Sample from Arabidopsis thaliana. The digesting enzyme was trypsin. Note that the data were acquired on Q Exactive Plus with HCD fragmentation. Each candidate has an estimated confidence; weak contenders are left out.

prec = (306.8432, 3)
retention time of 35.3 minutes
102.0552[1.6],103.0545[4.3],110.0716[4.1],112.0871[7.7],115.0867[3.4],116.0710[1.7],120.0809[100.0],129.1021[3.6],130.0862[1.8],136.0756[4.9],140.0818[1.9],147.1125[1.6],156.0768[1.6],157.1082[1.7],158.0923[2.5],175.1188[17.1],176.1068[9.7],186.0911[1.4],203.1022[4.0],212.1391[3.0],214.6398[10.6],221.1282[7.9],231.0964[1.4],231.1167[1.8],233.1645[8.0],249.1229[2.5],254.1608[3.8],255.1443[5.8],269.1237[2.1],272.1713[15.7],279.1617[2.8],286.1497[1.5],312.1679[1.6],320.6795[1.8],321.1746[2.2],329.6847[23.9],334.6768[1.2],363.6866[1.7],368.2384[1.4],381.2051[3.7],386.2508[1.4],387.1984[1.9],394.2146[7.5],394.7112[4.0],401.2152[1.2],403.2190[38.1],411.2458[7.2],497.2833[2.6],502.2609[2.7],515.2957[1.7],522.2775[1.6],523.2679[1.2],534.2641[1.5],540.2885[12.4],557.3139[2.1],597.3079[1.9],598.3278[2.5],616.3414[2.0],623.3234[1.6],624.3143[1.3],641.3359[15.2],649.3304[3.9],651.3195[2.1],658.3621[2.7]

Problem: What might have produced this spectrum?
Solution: LFTERPR - very strong, 99%

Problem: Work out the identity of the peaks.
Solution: [(175.1188, "y1"), (272.1713, "y2"), (214.6398, "y3^2"), (557.3139, "y4"), (279.1617, "y4^2"), (658.3621, "y5"), (329.6847, "y5^2"), (403.2190, "y6^2"), (157.1082, "y1-H2O"), (158.0923, "y1-NH3"), (254.1608, "y2-H2O"), (255.1443, "y2-NH3"), (411.2458, "y3-NH3"), (540.2885, "y4-NH3"), (641.3359, "y5-NH3"), (320.6795, "y5-H2O^2"), (321.1746, "y5-NH3^2"), (394.2146, "y6-H2O^2"), (233.1645, "a2"), (203.1022, "int. TE-CO"), (221.1282, "int. FT-CO"), (231.0964, "int. TE"), (249.1229, "int. FT"), (286.1497, "int. ER"), (387.1984, "int. TER"), (534.2641, "int. FTER"), (102.0552, "immonium E"), (112.0871, "immonium R-NH3"), (120.0809, "immonium F")]

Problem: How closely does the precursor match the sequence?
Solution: Using the theoretical m/z of 306.8434, one obtains an error of -0.6 ppm.

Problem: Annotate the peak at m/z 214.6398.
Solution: m/z 214.6398 is labelled y3^2, which refers to the last 3 residues (RPR), charge 2+.